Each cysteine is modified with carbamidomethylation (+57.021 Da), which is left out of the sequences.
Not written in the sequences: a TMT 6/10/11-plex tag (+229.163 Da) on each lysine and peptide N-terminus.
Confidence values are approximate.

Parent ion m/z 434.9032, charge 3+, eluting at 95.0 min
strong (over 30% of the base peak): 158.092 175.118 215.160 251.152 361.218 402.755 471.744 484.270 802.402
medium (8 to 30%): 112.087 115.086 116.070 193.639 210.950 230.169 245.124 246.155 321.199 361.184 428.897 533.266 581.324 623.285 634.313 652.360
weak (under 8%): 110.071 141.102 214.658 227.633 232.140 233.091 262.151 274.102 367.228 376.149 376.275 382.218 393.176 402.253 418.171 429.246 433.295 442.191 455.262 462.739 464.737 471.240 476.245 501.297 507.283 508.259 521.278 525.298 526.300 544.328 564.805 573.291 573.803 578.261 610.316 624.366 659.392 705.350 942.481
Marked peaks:
112.087: immonium R-NH3
158.092: y1-NH3
175.118: y1
193.639: b1²⁺
230.169: cleaved tag
245.124: y2-NH3
251.152: b2²⁺
262.151: y2
274.102: internal TGD
361.218: y3
428.897: precursor-H2O³⁺
442.191: internal PATGD
462.739: b7-H2O²⁺
471.744: b7²⁺
476.245: y4
484.270: b2-NH3
501.297: b2
521.278: b8²⁺
533.266: y5
581.324: b3-NH3
634.313: y6
652.360: b4-NH3
705.350: y7
802.402: y8
942.481: b7
Potential peptides:
* RDPATGDVSR: 99%
Share of listed intensity explained: 60%
Bonds covered: 9 of 9
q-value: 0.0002
Neutral mass: 1301.688 Da
Order not fixed by the main ion series: none

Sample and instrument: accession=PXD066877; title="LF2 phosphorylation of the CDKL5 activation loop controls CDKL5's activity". Derived from Chlamydomonas reinhardtii. Experimental condition: method: TMT 6-plex, Q Exactive Plus. Digestion of the proteins employed trypsin. Precursor fragmentation: HCD.